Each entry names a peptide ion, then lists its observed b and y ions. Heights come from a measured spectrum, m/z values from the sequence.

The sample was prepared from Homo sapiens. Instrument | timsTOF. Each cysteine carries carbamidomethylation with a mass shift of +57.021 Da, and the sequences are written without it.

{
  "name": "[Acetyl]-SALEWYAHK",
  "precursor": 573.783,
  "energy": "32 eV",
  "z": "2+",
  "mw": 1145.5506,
  "mzs": [284.172,314.171,355.209,443.214,518.272,629.293,704.352,792.356,833.394,946.478,1017.515],
  "intensities": [34.1,43.7,35.9,33.5,23.4,21.0,100.0,21.0,53.3,13.2,27.0],
  "label": ["y2","b3","y3","b4","y4","b5","y5","b6","y6","y7","y8"]
}

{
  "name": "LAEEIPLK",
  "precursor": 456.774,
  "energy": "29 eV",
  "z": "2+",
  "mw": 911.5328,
  "mzs": [260.197,357.250,443.214,470.334,556.298,599.376,728.419,799.456],
  "intensities": [49.6,57.4,100.0,44.2,54.2,42.6,39.5,26.4],
  "label": ["y2","y3","b4","y4","b5","y5","y6","y7"]
}

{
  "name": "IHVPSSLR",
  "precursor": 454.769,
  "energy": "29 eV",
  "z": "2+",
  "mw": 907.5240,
  "mzs": [251.150,288.203,350.219,462.267,559.320,658.388,795.447],
  "intensities": [61.1,100.0,76.0,79.3,69.4,89.3,49.6],
  "label": ["b2","y2","b3","y4","y5","y6","y7"]
}

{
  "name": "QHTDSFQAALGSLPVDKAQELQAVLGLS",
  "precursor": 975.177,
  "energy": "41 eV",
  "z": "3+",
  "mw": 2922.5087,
  "mzs": [266.125,389.239,458.201,493.720,550.262,559.345,578.773,622.289,678.831,716.300,735.912,784.438,800.488,884.496,915.396,986.433,998.000,1062.521,1183.093,1218.611,1353.198],
  "intensities": [68.2,11.8,64.6,90.9,64.6,70.9,55.5,55.5,75.4,69.1,93.7,30.0,21.8,100.0,49.1,39.1,49.1,82.7,40.0,54.5,58.2],
  "label": ["b2","y4","b8^2","b9^2","b10^2","y6","b11^2","b12^2","b13^2","b6","y14^2","y15^2","y8","y17^2","b8","b9","b19^2","b20^2","b22^2","b23^2","b26^2"]
}

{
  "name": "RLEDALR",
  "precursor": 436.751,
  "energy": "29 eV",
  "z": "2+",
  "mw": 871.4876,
  "mzs": [270.192,359.240,399.235,474.267,514.262,585.299,603.310,698.383,716.394],
  "intensities": [73.2,62.8,62.8,73.2,66.3,100.0,81.4,70.9,55.8],
  "label": ["b2","y3","b3","y4","b4","b5","y5","b6","y6"]
}

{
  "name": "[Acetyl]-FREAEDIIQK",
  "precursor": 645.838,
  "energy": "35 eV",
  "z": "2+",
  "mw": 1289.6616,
  "mzs": [275.171,388.255,546.267,616.366,675.310,745.409,903.421,1016.505,1101.590,1144.563],
  "intensities": [12.5,98.2,49.6,44.7,25.4,37.1,100.0,38.8,24.5,22.3],
  "label": ["y2","y3","b4","y5","b5","y6","b7","b8","y9","b9"]
}

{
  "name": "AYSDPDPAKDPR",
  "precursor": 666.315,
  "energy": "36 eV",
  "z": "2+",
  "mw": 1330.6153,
  "mzs": [272.172,387.199,437.167,534.219,649.246,683.383,895.463,1060.458,1097.522],
  "intensities": [45.3,48.0,42.7,26.0,22.0,100.0,44.0,56.7,45.3],
  "label": ["y2","y3","b4","b5","b6","y6","y8","b10","y10"]
}

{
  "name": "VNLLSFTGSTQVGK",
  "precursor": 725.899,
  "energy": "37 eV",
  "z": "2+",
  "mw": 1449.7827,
  "mzs": [204.134,214.119,303.203,327.203,431.261,440.287,527.319,532.309,619.341,674.387,676.362,775.435,777.410,924.479,1011.511,1124.595,1148.595,1237.679],
  "intensities": [46.1,4.8,47.1,91.8,50.5,48.1,31.2,38.5,32.2,15.9,100.0,21.2,51.5,57.2,88.0,17.3,22.1,10.6],
  "label": ["y2","b2","y3","b3","y4","b4","b5","y5","y6","b6","y7","b7","y8","y9","y10","y11","b11","y12"]
}

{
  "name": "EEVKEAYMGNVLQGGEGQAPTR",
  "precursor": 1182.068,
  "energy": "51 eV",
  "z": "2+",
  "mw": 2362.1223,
  "mzs": [444.257,686.336,872.422,1000.481,1037.461,1363.656],
  "intensities": [100.0,68.9,71.6,78.4,81.1,58.1],
  "label": ["y4","b6","y9","y10","b9","b12"]
}

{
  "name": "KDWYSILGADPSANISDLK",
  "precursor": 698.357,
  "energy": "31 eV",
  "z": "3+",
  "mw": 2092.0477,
  "mzs": [462.256,472.756,530.269,575.340,593.272,650.841,689.383,760.420,793.388,847.452,906.472,944.505,1149.557,1187.590],
  "intensities": [34.4,79.8,100.0,50.4,40.3,86.6,48.7,23.5,36.1,32.8,44.5,64.7,17.7,64.7],
  "label": ["y4","y9^2","y10^2","y5","b4","y13^2","y6","y7","b6","y8","b7","y9","b10","y12"]
}